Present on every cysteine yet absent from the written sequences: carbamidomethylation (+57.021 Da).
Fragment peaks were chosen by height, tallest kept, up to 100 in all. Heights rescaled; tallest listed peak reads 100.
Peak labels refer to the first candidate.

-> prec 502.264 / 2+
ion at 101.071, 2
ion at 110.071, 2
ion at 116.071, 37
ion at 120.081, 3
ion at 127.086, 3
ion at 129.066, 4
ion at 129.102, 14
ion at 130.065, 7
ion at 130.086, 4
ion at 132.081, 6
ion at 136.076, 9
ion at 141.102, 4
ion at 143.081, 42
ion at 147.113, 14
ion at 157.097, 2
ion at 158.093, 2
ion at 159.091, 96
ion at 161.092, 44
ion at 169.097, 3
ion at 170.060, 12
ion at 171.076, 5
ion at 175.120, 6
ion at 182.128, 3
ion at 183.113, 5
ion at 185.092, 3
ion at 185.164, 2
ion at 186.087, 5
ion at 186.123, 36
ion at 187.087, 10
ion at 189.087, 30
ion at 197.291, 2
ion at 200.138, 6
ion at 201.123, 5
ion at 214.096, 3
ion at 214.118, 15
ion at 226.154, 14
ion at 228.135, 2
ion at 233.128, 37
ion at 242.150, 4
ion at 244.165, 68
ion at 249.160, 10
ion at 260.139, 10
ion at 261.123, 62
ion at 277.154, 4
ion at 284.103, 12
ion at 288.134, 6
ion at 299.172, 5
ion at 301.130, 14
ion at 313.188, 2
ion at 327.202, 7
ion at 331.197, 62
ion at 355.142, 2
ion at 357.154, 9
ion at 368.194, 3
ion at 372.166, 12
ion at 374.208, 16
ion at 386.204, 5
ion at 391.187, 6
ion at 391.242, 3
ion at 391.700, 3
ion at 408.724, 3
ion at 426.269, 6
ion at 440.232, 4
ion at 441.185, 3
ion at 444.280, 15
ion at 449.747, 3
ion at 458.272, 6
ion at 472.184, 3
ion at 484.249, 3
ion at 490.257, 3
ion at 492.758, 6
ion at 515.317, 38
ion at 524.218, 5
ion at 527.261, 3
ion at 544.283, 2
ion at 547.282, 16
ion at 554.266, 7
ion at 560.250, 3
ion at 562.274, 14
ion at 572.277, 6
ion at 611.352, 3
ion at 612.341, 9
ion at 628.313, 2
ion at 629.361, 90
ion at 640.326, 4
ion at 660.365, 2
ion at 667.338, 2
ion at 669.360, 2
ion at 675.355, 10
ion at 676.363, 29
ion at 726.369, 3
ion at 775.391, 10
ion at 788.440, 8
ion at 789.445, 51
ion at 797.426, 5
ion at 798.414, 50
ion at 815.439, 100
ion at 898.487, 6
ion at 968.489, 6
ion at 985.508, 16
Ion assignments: 147.11 is y1 +K, 244.17 is y2 +P, 331.20 is y3 +S, 444.28 is y4 +L, 515.32 is y5 +A, 629.36 is y6 +N, 815.44 is y7 +W, 189.09 is b2 +ST, 560.25 is b5 +WNA, 129.10 is y1-H2O, 130.09 is y1-NH3, 226.15 is y2-H2O, 313.19 is y3-H2O, 426.27 is y4-H2O, 249.16 is y5-H2O++, 611.35 is y6-H2O, 797.43 is y7-H2O, 798.41 is y7-NH3, 171.08 is b2-H2O, 357.15 is b3-H2O, 472.18 is b4-NH3, 161.09 is a2, 157.10 is internal SP-CO, 158.09 is internal NA-CO, 183.11 is internal LS-H2O, 185.09 is internal SP, 186.09 is internal NA, 201.12 is internal LS, 260.14 is internal TW-CO, 288.13 is internal TW, 299.17 is internal NAL, 301.13 is internal WN, 372.17 is internal WNA, 386.20 is internal NALS, 159.09 is immonium W
Call: STWNALSPK
Conf.: 99%
Other candidates: nothing close
Matched intensity: 55%; Measured neutral mass: 1002.513 Da

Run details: The digest was prepared with trypsin. Analysis was carried out on Orbitrap Fusion Lumos.